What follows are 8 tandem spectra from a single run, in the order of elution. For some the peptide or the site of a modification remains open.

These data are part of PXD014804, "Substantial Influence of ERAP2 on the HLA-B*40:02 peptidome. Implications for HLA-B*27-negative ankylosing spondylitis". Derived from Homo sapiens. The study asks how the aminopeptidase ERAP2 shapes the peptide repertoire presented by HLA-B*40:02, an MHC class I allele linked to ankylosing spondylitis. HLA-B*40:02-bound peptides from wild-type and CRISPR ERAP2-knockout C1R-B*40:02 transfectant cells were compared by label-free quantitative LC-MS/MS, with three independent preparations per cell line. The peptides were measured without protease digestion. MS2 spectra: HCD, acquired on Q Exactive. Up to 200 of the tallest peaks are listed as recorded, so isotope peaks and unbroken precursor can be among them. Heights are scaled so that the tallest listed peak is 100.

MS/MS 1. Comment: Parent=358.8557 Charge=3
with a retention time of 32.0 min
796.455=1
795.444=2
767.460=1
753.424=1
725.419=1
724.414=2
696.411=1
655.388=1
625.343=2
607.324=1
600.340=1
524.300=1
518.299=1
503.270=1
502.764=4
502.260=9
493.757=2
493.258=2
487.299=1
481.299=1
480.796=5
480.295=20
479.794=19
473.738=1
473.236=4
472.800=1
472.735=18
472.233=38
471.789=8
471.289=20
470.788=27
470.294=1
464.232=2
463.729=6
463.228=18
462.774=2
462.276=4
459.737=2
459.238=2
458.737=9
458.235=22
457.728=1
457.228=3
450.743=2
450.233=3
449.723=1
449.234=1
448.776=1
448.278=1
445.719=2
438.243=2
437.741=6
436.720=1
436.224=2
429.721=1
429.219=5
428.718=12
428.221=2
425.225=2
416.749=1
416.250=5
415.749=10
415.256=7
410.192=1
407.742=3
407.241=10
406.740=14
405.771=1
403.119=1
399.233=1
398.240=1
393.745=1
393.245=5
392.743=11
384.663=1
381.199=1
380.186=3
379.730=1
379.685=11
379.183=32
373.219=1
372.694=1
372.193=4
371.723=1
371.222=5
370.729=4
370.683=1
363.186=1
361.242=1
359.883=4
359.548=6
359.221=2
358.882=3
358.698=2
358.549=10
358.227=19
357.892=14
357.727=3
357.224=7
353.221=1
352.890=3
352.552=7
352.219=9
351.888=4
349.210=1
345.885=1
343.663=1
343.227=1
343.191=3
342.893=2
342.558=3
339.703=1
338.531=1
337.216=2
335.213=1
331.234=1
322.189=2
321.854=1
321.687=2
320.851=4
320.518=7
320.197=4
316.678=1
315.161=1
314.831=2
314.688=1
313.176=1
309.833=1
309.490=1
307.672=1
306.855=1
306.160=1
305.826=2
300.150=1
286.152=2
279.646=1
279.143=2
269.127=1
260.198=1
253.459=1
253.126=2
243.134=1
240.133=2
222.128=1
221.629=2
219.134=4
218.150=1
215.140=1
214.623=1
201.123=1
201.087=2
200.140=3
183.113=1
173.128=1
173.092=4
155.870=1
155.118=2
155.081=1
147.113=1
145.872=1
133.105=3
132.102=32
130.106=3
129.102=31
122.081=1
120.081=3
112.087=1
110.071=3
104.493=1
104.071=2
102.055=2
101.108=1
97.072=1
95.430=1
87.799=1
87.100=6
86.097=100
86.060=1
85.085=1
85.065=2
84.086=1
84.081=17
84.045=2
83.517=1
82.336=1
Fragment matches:
84.045 immonium E-H2O
86.097 immonium L/I
87.100 immonium L/I M+1
102.055 immonium E
112.087 immonium R-NH3
132.102 y1
133.105 y1 M+1
173.092 a2
201.087 b2
201.123 y2-H2O
219.134 y2
286.152 internal ER
373.219 y6^2
379.183 b6^2
379.685 b6^2 M+1
380.186 b6^2 M+2
428.718 b7^2
429.219 b7^2 M+1
429.721 b7^2 M+2
437.741 y7^2
438.243 y7^2 M+1
458.235 internal RDVS
459.238 internal RDVS M+1
463.228 b8-H2O^2
463.729 b8-H2O^2 M+1
464.232 b8-H2O^2 M+2
472.233 b8^2
472.735 b8^2 M+1
473.236 b8^2 M+2
473.738 b8^2 M+3
493.258 y8-H2O^2
493.757 y8-H2O^2 M+1
502.260 y8^2
502.764 y8^2 M+1
503.270 y8^2 M+2
Plausible peptides: {"AEERRDVSL": "highly likely, 90%"}
Calculated monoisotopic mass: 1073.5465 Da | Bond coverage: 6 of 8

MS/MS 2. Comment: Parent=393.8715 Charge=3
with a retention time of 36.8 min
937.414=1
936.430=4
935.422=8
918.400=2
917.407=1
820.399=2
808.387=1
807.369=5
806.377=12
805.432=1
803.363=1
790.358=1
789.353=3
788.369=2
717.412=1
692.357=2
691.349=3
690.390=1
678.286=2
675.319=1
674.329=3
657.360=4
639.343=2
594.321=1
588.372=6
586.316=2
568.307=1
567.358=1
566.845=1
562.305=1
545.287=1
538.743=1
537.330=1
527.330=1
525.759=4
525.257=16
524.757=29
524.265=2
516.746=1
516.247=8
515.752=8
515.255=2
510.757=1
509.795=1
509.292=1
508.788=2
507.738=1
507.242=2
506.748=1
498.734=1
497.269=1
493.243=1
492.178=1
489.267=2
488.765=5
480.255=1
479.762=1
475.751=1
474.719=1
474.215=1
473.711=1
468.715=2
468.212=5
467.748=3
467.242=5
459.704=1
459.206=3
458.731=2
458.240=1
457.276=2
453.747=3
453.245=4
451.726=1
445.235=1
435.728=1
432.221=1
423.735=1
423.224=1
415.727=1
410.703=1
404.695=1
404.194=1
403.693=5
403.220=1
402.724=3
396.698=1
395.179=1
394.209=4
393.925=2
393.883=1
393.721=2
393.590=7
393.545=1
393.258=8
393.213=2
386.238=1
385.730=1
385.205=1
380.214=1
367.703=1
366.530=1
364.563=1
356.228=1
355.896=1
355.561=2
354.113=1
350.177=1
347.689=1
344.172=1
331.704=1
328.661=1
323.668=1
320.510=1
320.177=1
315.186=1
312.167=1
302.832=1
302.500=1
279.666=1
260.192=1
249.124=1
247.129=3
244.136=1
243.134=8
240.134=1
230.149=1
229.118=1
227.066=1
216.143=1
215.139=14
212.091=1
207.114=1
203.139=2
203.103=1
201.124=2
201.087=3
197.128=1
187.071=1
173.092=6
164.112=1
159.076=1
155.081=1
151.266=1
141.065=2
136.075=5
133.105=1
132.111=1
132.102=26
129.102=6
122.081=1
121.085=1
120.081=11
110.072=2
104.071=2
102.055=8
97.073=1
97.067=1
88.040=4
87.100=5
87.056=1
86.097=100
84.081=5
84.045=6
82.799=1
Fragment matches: nothing assigned
Plausible peptides: not identified

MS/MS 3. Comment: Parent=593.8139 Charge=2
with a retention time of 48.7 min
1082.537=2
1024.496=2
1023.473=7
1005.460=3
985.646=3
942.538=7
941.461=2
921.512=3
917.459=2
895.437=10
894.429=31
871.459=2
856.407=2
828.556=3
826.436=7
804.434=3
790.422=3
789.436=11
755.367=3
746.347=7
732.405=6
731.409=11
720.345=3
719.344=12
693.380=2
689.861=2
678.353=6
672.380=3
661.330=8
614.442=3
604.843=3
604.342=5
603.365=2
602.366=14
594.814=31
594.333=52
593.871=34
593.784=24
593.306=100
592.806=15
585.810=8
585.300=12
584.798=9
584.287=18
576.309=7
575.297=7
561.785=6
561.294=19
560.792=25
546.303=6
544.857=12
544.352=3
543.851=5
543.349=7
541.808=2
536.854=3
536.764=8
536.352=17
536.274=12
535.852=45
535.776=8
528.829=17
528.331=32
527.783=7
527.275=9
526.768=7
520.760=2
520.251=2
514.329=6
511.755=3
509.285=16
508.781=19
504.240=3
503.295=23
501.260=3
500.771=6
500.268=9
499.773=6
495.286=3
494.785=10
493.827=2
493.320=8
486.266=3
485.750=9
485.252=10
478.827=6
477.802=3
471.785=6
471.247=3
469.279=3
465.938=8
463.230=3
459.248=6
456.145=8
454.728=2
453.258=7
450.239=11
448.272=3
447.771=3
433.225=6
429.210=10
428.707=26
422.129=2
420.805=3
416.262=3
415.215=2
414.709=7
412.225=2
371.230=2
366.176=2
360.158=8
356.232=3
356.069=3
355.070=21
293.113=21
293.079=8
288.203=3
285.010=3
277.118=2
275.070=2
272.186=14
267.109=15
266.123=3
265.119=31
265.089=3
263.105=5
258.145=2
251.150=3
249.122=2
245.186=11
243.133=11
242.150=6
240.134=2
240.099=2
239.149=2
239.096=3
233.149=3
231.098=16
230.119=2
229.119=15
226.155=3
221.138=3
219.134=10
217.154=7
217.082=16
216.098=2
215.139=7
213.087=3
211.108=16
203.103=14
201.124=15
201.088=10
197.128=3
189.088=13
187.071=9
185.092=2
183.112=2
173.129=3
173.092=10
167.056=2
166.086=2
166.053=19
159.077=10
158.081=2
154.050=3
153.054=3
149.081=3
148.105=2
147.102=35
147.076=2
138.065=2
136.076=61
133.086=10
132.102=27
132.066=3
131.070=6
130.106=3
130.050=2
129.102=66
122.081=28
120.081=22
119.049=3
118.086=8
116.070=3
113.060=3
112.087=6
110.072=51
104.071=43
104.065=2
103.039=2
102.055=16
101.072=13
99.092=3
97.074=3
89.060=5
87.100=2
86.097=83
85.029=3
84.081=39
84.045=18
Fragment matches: nothing assigned
Plausible peptides: no peptide assigned

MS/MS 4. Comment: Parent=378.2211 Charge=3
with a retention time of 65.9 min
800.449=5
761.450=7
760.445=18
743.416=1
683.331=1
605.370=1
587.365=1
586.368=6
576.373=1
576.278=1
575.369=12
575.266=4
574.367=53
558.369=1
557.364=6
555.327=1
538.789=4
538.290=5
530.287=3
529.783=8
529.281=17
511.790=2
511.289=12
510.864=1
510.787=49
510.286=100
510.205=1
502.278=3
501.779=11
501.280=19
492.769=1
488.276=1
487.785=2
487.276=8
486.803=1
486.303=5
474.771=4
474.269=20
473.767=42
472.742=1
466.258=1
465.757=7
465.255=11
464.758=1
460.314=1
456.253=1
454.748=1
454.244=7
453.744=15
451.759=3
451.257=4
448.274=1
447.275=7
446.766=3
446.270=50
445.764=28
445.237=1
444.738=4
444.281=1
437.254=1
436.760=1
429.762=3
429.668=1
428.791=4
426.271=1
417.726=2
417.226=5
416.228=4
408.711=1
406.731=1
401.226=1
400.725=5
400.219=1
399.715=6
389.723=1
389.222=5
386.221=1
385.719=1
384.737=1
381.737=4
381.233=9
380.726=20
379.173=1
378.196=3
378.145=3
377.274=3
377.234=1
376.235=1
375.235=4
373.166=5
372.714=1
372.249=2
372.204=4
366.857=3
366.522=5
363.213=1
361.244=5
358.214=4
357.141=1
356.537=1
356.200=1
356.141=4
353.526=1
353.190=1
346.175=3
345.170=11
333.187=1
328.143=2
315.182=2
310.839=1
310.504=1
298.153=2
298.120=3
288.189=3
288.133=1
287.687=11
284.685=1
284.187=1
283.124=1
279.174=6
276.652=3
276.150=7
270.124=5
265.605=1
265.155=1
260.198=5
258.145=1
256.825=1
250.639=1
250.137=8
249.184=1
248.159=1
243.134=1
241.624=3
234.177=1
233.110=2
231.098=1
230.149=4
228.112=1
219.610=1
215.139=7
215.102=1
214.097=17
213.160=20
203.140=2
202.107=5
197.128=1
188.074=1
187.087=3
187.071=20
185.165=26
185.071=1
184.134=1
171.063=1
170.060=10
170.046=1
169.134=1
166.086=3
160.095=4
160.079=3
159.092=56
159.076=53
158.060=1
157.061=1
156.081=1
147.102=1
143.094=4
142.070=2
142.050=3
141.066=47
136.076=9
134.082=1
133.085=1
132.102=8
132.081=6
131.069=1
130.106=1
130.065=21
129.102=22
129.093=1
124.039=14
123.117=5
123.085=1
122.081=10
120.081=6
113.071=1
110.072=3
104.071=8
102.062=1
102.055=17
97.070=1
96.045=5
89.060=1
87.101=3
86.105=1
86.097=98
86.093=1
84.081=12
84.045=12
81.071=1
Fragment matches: nothing assigned
Plausible peptides: unassigned

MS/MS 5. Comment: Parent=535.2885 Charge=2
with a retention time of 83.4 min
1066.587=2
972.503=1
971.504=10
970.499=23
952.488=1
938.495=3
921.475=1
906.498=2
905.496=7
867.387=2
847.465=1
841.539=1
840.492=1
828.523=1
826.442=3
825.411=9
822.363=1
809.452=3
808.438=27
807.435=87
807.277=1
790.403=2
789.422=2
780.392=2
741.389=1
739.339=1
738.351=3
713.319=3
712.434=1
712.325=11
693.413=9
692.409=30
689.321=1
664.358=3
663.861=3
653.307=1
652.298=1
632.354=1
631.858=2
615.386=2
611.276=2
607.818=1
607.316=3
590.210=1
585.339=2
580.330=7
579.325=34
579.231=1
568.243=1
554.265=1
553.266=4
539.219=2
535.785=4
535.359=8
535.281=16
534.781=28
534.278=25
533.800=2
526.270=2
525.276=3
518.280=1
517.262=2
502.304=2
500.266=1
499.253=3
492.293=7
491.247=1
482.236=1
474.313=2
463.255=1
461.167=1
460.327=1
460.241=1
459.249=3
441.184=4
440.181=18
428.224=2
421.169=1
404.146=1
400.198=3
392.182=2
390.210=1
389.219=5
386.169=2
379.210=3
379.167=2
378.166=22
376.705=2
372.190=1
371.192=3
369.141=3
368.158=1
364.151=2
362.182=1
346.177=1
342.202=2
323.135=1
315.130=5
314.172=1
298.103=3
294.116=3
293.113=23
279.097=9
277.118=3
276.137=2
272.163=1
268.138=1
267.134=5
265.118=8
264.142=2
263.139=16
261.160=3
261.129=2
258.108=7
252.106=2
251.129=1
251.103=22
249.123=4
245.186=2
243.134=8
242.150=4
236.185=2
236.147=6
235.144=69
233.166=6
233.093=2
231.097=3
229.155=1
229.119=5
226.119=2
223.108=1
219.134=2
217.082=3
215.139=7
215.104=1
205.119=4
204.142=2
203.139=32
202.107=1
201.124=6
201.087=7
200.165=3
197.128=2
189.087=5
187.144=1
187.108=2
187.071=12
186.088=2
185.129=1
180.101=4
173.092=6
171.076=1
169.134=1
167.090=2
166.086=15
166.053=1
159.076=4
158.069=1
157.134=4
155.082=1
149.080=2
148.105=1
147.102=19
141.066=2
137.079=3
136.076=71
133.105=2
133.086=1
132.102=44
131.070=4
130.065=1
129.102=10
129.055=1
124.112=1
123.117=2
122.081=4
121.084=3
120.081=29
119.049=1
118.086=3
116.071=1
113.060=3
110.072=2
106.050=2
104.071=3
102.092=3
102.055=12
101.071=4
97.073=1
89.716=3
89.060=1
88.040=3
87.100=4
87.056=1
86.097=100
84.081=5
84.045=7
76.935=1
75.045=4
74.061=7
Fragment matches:
86.097 immonium L/I
87.100 immonium L/I M+1
88.040 immonium D
120.081 immonium F
121.084 immonium F M+1
136.076 immonium Y
137.079 immonium Y M+1
166.086 y1
167.090 y1 M+1
201.124 internal LS
223.108 y2
229.119 internal DL
235.144 a2
236.147 a2 M+1
251.103 internal YD-CO
252.106 internal YD-CO M+1
263.139 b2
264.142 b2 M+1
279.097 internal YD
362.182 y3-NH3
378.166 b3
379.167 b3 M+1
379.210 y3
392.182 internal YDL
463.255 a4
491.247 b4
492.293 y4
579.325 y5
580.330 y5 M+1
692.409 y6
693.413 y6 M+1
789.422 y7-H2O
790.403 y7-NH3
807.435 y7
808.438 y7 M+1
847.465 b7
952.488 y8-H2O
970.499 y8
971.504 y8 M+1
972.503 y8 M+2
Plausible peptides: {"VYDLSIRGF": "almost certain, 99%"}
Calculated monoisotopic mass: 1068.5604 Da | Bond coverage: 8 of 8

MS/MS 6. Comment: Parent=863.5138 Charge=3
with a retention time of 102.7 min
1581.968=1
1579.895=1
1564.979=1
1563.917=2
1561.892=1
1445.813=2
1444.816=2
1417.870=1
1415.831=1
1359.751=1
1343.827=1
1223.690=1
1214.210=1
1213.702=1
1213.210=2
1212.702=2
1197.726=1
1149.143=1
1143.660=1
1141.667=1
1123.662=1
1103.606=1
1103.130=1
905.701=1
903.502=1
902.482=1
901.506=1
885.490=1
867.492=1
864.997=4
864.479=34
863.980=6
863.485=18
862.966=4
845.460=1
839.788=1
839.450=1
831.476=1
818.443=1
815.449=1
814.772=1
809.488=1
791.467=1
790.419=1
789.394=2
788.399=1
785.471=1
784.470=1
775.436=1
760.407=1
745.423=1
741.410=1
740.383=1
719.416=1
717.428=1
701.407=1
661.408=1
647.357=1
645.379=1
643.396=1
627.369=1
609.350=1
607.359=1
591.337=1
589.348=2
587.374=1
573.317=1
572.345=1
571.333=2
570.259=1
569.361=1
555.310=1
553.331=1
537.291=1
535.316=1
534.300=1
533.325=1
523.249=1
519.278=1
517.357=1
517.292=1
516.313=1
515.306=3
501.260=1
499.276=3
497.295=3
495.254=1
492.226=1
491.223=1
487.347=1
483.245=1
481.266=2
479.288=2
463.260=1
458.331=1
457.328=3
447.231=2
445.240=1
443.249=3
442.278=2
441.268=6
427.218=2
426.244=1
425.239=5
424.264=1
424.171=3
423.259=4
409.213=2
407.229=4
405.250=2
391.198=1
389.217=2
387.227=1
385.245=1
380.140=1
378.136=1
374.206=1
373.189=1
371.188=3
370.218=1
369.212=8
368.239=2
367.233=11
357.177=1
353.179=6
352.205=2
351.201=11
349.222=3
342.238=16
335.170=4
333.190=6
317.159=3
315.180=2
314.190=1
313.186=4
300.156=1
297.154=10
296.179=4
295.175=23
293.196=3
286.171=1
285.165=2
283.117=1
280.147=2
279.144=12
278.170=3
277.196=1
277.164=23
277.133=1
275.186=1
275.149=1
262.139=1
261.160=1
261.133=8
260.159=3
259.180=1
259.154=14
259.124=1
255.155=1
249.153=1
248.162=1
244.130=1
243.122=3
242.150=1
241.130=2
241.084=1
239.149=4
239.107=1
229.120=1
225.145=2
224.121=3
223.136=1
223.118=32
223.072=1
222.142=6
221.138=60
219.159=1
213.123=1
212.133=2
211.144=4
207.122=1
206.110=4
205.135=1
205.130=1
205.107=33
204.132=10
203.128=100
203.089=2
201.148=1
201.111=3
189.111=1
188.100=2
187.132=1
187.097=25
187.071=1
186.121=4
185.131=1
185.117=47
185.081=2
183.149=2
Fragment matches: nothing assigned
Plausible peptides: no confident match

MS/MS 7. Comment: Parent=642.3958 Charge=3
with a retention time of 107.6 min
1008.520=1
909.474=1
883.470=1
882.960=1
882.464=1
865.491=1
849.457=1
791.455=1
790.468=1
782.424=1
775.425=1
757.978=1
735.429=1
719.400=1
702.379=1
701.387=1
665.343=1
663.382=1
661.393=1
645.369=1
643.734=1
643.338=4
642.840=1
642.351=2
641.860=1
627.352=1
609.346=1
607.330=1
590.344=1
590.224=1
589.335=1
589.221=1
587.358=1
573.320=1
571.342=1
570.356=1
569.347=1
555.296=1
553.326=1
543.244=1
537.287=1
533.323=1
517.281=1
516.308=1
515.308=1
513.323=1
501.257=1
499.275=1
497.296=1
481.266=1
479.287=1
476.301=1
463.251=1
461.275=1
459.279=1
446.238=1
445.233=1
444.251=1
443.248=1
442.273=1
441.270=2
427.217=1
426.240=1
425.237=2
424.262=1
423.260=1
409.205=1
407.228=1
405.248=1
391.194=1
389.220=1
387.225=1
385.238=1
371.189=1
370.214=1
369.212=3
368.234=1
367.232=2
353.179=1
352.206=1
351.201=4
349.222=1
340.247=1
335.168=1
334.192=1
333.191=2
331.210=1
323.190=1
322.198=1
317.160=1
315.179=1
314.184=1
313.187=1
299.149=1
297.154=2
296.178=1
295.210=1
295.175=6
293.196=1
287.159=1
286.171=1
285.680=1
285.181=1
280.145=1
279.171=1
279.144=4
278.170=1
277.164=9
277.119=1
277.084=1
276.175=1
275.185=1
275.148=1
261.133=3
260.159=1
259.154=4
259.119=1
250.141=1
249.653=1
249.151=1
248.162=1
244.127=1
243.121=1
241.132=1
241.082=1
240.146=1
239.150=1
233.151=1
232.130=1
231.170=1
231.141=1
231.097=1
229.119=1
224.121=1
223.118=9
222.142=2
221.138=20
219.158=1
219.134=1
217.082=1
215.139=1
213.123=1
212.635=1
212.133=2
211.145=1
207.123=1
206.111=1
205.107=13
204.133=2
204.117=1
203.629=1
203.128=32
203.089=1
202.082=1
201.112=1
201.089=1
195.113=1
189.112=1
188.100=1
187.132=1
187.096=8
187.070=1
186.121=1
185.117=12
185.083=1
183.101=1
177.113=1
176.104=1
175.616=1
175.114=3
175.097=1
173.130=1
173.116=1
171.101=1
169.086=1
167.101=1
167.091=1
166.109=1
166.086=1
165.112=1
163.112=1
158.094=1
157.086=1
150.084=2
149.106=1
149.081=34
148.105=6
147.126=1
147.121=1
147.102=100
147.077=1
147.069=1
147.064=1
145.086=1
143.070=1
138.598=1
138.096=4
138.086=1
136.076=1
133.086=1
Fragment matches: nothing assigned
Plausible peptides: no reliable match

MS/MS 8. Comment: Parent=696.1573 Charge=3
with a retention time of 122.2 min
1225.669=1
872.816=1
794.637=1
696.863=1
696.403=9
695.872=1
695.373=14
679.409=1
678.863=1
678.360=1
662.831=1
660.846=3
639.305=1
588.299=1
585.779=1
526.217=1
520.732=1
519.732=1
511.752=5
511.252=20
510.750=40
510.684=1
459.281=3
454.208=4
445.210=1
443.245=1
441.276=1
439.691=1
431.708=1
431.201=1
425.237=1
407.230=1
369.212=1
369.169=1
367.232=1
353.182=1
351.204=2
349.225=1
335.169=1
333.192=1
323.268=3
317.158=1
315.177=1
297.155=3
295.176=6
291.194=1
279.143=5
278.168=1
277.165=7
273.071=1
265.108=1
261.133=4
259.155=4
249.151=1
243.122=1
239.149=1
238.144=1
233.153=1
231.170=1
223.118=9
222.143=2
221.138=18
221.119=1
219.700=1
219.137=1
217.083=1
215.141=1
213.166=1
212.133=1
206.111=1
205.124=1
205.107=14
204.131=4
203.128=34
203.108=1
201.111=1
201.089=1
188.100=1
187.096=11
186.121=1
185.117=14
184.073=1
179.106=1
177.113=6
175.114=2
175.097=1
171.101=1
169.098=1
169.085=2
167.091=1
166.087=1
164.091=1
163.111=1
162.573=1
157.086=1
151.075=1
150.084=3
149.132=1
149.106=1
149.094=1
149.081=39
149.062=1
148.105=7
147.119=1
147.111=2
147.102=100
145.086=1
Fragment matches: nothing assigned
Plausible peptides: unassigned